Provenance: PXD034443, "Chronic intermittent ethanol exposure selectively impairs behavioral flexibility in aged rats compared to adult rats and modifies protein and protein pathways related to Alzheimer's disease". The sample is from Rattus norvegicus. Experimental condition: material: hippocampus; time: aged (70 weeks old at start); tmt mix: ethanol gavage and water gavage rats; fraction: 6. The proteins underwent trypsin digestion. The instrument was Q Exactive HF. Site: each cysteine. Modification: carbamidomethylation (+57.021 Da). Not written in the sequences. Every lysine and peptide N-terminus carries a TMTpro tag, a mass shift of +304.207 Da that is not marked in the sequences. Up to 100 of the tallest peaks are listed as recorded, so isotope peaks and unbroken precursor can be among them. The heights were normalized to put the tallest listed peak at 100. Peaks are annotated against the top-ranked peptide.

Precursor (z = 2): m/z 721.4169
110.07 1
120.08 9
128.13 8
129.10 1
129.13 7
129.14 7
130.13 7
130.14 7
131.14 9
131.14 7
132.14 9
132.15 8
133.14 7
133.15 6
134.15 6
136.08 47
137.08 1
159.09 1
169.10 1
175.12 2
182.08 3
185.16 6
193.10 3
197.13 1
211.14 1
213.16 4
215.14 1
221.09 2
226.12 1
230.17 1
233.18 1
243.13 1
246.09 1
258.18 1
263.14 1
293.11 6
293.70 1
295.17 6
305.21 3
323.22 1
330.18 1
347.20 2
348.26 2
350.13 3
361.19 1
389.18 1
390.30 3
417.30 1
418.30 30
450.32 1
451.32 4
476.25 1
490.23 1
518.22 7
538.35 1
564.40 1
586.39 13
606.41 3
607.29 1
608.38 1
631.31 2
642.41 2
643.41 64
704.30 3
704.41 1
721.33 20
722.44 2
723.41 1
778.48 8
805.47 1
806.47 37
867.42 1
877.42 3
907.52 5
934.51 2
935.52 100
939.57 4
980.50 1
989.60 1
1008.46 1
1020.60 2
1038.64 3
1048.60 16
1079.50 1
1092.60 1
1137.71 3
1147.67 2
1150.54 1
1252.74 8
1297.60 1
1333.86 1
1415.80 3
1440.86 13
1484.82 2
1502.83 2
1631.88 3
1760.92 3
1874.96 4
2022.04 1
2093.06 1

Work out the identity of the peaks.
ion	m/z
y1+	182.08
y2+	295.17
b1+	418.30
b3+	586.39
b4+	643.41
b5+	806.47
b6+	935.52
b7+	1048.60
b8+	1147.67
a1+	390.30
a5+	778.48
a6+	907.52
a7+	1020.60
int(PA)	169.10
int(IV-CO)	185.16
int(GY-CO)	193.10
int(IV)	213.16
int(EI-CO)	215.14
int(GY)	221.09
int(PAG)	226.12
int(EI)	243.13
int(YE)	293.11
int(GYE)	350.13
int(PAGY)	389.18
int(PAGYE)	518.22
int(PAGYEI)	631.31
Y immonium	136.08
cleaved tag	305.21
reporter	128.13
reporter	129.13
reporter	129.14
reporter	130.13
reporter	130.14
reporter	131.14
reporter	131.14
reporter	132.14
reporter	132.15
reporter	133.14
reporter	133.15
reporter	134.15
Y immonium M+1	137.08

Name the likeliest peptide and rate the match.
LPAGYEIVLY (prob. 0.99)

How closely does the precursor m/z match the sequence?
A theoretical m/z of 721.4167 puts the error at +0.2 ppm.